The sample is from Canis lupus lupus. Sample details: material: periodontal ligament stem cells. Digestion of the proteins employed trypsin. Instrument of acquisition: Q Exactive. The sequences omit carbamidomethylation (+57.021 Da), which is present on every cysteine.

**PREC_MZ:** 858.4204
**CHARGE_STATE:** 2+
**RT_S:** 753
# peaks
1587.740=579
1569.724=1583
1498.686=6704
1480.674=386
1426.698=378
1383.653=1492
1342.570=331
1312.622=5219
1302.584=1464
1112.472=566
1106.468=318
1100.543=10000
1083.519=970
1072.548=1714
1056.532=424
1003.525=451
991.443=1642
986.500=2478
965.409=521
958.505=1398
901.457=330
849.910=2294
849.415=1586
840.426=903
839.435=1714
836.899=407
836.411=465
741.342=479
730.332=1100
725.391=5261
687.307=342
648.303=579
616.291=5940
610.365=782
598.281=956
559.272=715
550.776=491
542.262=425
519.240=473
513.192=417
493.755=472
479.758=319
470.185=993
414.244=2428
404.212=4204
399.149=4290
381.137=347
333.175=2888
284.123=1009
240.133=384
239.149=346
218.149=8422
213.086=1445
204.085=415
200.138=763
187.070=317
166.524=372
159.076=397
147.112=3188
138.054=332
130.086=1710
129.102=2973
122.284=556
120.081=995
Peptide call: GTVRPVDNFNPDADAK (confidence 99%)
Mods: none
Formula: C73H114N22O26
Precursor mass error: -0.7 ppm
Intensity explained: 91%
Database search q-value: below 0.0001
Order not fixed by the main ion series: G1-T2, V3-R4, P5-V6
Peak identities: 1100.54 is b10; 218.15 is y2; 1498.69 is b14; 616.29 is y6; 725.39 is b7; 1312.62 is b12; 399.15 is internal PDAD; 404.21 is y4; 147.11 is y1; 129.10 is y1-H2O; 333.18 is y3; 986.50 is b9; 414.24 is b4; 849.91 is parent-NH3++; 839.44 is b8; 1072.55 is a10; 130.09 is y1-NH3; 991.44 is y9; 849.42 is parent-H2O++; 1569.72 is b15; 1383.65 is b13; 1302.58 is y12; 213.09 is internal PD; 958.51 is a9; 730.33 is y7; 284.12 is internal PDA; 120.08 is Imm-F; 470.19 is internal PDADA; 1083.52 is b10-NH3; 598.28 is y6-H2O; 610.37 is b6; 200.14 is y2-H2O; 648.30 is b12-NH3++; 550.78 is b10++; 519.24 is y5; 493.76 is b9++; 542.26 is b10-NH3++; 159.08 is b2; 1480.67 is b14-H2O; 240.13 is b3-H2O; 687.31 is internal PVDNFN; 1106.47 is y10; 187.07 is internal DA